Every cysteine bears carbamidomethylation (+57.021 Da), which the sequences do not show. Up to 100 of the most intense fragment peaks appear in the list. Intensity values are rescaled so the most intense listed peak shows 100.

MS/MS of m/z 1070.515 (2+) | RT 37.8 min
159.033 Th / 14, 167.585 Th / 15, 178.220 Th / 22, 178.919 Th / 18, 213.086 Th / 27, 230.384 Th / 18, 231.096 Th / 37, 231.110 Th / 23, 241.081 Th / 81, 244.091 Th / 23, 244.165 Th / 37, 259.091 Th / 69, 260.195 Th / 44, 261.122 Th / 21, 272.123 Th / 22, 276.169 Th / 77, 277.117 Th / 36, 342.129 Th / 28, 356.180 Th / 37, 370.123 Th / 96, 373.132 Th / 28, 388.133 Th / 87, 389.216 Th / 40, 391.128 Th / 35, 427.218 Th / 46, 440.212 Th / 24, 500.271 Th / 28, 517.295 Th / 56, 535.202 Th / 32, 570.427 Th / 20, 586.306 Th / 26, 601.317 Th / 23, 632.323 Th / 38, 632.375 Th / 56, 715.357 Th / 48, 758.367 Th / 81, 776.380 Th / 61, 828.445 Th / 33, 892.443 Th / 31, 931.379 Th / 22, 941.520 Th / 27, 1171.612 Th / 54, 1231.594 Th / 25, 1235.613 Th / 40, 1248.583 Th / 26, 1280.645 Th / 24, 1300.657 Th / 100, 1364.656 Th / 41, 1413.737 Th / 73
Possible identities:
- EEEFKIETELLM[Oxidation]DQELK, probability 0.99
Formula: C93H150N20O35S
Intensity explained: 70%
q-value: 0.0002
Source protein: DEAD/DEAH box helicase domain protein (Fjoh_2452, A5FH33)
Species: Flavobacterium johnsoniae
Peak labels: 231.096 [a2], 241.081 [b2-H2O], 244.091 [int. DQ], 259.091 [b2], 260.195 [y2], 276.169 [int. FK], 277.117 [int. EF], 370.123 [b3-H2O], 373.132 [int. DQE], 388.133 [b3], 391.128 [int. M[Oxidation]DQ], 500.271 [y4-NH3], 517.295 [y4], 535.202 [b4], 632.323 [y5], 715.357 [y6-CH4SO], 758.367 [b6-H2O], 776.380 [b6], 828.445 [y7-CH4SO], 892.443 [y7], 941.520 [y8-CH4SO], 1171.612 [y10-CH4SO], 1235.613 [y10], 1248.583 [b10], 1300.657 [y11-CH4SO], 1364.656 [y11], 1413.737 [y12-CH4SO]

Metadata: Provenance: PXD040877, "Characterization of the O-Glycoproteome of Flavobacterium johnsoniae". The analysed material came from Flavobacterium johnsoniae UW101. Experimental condition: strain: UW101; material: soluble fraction; extract: SDS-PAGE gel bands, trypsin digest. Cleaved with trypsin. The spectra were recorded on Orbitrap Fusion Lumos.